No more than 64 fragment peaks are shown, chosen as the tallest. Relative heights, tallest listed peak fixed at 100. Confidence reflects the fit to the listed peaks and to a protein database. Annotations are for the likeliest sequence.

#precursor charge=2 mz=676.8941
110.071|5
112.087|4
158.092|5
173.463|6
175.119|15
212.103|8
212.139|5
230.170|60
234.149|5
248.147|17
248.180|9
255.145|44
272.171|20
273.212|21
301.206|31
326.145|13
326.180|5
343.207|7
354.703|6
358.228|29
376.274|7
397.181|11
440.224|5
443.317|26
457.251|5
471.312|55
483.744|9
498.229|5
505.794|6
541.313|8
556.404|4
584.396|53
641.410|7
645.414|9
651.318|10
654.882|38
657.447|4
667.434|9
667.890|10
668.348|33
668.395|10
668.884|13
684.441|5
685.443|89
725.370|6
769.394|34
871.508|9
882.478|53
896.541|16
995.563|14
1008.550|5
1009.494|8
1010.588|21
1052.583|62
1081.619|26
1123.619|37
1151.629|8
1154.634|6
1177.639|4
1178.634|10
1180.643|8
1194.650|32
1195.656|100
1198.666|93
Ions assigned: 175.119 (y(1) +R); 272.171 (y(2) +P); 343.207 (y(3) +A); 457.251 (y(4) +N); 668.348 (y(6) +PN); 769.394 (y(7) +T); 882.478 (y(8) +I); 995.563 (y(9) +I); 1052.583 (y(10) +G); 301.206 (b(1) +[TMT6plex]-A); 358.228 (b(2) +G); 471.312 (b(3) +I); 584.396 (b(4) +I); 685.443 (b(5) +T); 896.541 (b(7) +PN); 1010.588 (b(8) +N); 1081.619 (b(9) +A); 158.092 (y(1)-NH3); 255.145 (y(2)-NH3); 326.180 (y(3)-NH3); 440.224 (y(4)-NH3); 651.318 (y(6)-NH3); 667.434 (b(5)-H2O); 273.212 (a(1)); 443.317 (a(3)); 556.404 (a(4)); 657.447 (a(5)); 667.890 (parent-H2O²⁺); 212.103 (int PN); 326.145 (int PNN); 397.181 (int PNNA); 112.087 (imm. R-NH3); 230.170 (intact tag); 668.395 (parent-H2O²⁺ 13C)
Possible sequences:
1. [TMT6plex]-AGIITPNNAPR [0.99]
Mods: a TMT 6/10/11-plex tag on the N-terminus
Precursor error: -2.8 ppm
Bonds covered: 9 of 10
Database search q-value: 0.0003
Observed mass: 1351.774 Da

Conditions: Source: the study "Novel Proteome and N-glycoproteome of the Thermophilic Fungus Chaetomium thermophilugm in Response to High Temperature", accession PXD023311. The sample derives from Thermochaetoides thermophila. Experimental condition: strain: CGMCC 3.17990; material: mycelium; medium: CCM medium; time: 3 days growth; temperature: 30, 50 and 55 °C mixed in one TMT set; fraction: 6. Digestion was done with trypsin. Data were collected with HCD fragmentation on Q Exactive Plus.